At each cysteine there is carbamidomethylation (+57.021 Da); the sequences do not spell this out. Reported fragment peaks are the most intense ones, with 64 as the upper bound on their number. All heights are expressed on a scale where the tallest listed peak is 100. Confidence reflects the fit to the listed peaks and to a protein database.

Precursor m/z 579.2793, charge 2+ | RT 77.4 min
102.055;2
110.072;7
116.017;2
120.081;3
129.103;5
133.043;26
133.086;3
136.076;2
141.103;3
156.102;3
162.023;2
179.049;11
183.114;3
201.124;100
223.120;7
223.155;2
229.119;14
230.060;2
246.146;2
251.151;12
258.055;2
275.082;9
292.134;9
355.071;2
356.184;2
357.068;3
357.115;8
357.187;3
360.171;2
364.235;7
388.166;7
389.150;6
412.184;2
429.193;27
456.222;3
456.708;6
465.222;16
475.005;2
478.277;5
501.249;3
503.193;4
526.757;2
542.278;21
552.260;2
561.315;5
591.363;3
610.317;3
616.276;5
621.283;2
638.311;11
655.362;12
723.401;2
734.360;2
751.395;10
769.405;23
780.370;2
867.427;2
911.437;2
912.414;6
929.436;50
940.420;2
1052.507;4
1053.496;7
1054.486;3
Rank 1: DICNILHLC
Assignment confidence: firm, 99%
Mods: only the fixed ones
Elemental formula: C48H80N14O15S2
Bonds covered: 7 of 8
Protein: Nucleolar protein 58 (NOP58, Q9Y2X3)
Organism: Homo sapiens
Observed mass: 1156.544 Da
Order not fixed by the main ion series: D1-I2
What each peak is: 179.049 = y1 | 292.134 = y2 | 429.193 = y3 | 542.278 = y4 | 655.362 = y5 | 769.405 = y6 | 929.436 = y7 | 465.222 = y7++ | 229.119 = b2 | 389.150 = b3 | 503.193 = b4 | 616.276 = b5 | 912.414 = y7-NH3 | 456.708 = y7-NH3++ | 201.124 = a2 | 223.155 = int(LH-CO) | 251.151 = int(LH) | 275.082 = int(CN) | 364.235 = int(ILH) | 388.166 = int(ICN) | 478.277 = int(NILH) | 501.249 = int(ICNI) | 110.072 = imm(H) | 133.043 = imm(C(cam))

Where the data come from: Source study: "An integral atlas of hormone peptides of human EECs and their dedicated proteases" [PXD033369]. Species: Homo sapiens. Recorded for this sample: genotype: wild type. Sample preparation did not include digestion with a protease. Instrument: Orbitrap Exploris 480.